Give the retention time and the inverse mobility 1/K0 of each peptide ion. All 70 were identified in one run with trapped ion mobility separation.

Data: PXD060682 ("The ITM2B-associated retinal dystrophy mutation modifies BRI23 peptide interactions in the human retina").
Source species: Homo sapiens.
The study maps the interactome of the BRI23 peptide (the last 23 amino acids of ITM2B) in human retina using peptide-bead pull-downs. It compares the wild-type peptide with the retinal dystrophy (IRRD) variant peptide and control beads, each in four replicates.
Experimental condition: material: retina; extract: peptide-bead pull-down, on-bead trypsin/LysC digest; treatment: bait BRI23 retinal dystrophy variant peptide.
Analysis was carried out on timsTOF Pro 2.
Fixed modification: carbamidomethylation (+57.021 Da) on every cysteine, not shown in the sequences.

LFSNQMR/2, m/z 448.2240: 13.7 min, 1/K0 0.796
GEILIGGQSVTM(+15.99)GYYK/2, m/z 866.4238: 28.8 min, 1/K0 1.097
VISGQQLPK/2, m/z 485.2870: 12.3 min, 1/K0 0.820
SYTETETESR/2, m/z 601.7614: 6.9 min, 1/K0 0.890
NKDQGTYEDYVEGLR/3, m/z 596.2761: 24.9 min, 1/K0 0.874
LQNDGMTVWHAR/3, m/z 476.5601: 18.6 min, 1/K0 0.789
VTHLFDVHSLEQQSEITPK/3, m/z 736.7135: 30.3 min, 1/K0 0.997
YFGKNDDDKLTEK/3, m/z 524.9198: 10.5 min, 1/K0 0.807
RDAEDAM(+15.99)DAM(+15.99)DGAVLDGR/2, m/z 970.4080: 29.0 min, 1/K0 1.116
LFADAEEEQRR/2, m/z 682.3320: 12.1 min, 1/K0 0.995
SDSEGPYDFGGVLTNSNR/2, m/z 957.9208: 31.5 min, 1/K0 1.145
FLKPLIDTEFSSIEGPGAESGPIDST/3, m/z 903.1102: 39.3 min, 1/K0 1.023
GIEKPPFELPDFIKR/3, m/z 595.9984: 35.6 min, 1/K0 0.915
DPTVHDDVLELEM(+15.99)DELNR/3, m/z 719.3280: 37.2 min, 1/K0 0.965
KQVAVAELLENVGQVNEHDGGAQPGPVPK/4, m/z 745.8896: 34.6 min, 1/K0 0.984
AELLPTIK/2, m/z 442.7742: 25.9 min, 1/K0 0.801
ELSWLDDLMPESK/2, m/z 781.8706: 42.0 min, 1/K0 1.050
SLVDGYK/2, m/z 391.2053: 12.3 min, 1/K0 0.750
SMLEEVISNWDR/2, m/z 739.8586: 42.1 min, 1/K0 1.009
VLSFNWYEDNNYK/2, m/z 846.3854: 35.0 min, 1/K0 1.093
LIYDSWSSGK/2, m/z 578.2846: 23.6 min, 1/K0 0.889
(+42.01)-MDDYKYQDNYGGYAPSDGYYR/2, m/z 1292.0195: 28.9 min, 1/K0 1.235
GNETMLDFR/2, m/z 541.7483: 25.1 min, 1/K0 0.848
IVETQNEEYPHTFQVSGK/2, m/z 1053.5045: 19.7 min, 1/K0 1.220
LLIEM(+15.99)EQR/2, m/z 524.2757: 24.2 min, 1/K0 0.867
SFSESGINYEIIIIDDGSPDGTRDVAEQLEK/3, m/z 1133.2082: 39.7 min, 1/K0 1.100
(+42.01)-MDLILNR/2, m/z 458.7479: 40.2 min, 1/K0 0.813
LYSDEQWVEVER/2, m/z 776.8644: 27.6 min, 1/K0 1.029
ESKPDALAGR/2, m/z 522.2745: 7.2 min, 1/K0 0.835
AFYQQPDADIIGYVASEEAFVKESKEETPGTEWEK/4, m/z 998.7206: 41.2 min, 1/K0 1.126
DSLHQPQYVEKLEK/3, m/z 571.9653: 17.2 min, 1/K0 0.859
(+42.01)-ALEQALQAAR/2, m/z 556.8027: 36.1 min, 1/K0 0.912
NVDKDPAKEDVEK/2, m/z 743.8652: 5.9 min, 1/K0 0.991
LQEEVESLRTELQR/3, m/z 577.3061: 25.8 min, 1/K0 0.881
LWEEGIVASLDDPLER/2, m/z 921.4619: 40.6 min, 1/K0 1.125
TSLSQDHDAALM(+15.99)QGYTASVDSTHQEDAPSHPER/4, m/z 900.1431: 22.3 min, 1/K0 1.075
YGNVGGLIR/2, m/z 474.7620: 20.3 min, 1/K0 0.815
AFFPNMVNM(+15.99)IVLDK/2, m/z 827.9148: 41.6 min, 1/K0 1.090
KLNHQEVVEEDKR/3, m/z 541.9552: 5.7 min, 1/K0 0.803
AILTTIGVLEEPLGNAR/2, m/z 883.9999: 39.4 min, 1/K0 1.218
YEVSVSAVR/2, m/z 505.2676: 17.5 min, 1/K0 0.840
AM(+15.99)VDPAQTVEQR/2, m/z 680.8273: 13.3 min, 1/K0 0.979
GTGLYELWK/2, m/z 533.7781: 33.6 min, 1/K0 0.854
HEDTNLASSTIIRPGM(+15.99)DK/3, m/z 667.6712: 18.9 min, 1/K0 0.977
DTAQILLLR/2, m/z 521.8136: 33.5 min, 1/K0 0.883
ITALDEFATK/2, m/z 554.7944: 26.6 min, 1/K0 0.872
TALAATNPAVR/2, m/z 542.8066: 13.0 min, 1/K0 0.857
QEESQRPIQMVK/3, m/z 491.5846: 11.8 min, 1/K0 0.803
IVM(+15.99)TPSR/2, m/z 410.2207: 16.7 min, 1/K0 0.758
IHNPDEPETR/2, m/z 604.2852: 6.4 min, 1/K0 0.868
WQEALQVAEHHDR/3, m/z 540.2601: 16.9 min, 1/K0 0.819
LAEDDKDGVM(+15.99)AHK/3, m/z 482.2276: 7.8 min, 1/K0 0.765
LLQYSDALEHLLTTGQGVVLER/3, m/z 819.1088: 42.3 min, 1/K0 1.078
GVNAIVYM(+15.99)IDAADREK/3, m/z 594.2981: 40.3 min, 1/K0 0.854
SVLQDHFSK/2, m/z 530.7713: 13.5 min, 1/K0 0.873
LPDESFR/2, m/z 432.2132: 15.0 min, 1/K0 0.804
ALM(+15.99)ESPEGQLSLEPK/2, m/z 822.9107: 28.9 min, 1/K0 1.090
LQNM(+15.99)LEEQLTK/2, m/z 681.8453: 27.8 min, 1/K0 0.977
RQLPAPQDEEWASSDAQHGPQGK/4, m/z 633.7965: 16.4 min, 1/K0 0.899
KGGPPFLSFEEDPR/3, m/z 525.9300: 30.4 min, 1/K0 0.787
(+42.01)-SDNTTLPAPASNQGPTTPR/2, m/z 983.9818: 19.7 min, 1/K0 1.144
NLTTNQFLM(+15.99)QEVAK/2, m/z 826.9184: 28.8 min, 1/K0 1.075
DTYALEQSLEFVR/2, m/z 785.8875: 37.5 min, 1/K0 1.046
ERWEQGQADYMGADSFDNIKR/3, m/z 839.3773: 24.7 min, 1/K0 1.066
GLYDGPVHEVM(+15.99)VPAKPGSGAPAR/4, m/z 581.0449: 24.2 min, 1/K0 0.948
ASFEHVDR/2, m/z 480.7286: 8.1 min, 1/K0 0.795
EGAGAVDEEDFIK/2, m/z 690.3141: 23.5 min, 1/K0 0.983
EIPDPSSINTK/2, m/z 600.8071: 16.8 min, 1/K0 0.901
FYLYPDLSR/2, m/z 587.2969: 33.5 min, 1/K0 0.925
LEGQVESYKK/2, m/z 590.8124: 8.0 min, 1/K0 0.908